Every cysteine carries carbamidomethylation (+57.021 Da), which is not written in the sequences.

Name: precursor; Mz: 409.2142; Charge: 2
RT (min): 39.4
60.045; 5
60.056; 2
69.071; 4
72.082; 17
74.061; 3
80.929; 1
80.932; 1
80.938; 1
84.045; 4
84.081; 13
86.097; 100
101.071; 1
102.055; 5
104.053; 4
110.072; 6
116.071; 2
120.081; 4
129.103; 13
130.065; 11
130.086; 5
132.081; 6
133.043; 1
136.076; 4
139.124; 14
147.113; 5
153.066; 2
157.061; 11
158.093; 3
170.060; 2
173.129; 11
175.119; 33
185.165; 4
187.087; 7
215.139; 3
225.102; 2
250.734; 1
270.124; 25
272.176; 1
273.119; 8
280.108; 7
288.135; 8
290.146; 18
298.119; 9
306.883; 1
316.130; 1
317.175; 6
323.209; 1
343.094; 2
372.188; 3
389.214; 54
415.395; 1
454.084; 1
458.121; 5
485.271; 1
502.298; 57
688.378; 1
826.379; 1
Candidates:
1. WEIGQGK | medium, 80%
Measured neutral mass: 816.414 Da
Peak annotations: 84.045: imm. E-H2O, 84.081: imm. K-NH3, 86.097: imm. L/I, 101.071: imm. Q, 102.055: imm. E, 129.103: y1-H2O, 130.086: y1-NH3, 147.113: y1, 288.135: a2, 298.119: b2-H2O, 316.130: b2, 372.188: y4-NH3, 389.214: y4, 485.271: y5-NH3, 502.298: y5

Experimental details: The specimen is from Schistosoma mansoni. Sample conditions: material: esophageal fragment; time: adult, 45 days after mouse infection. Digestion protease: trypsin.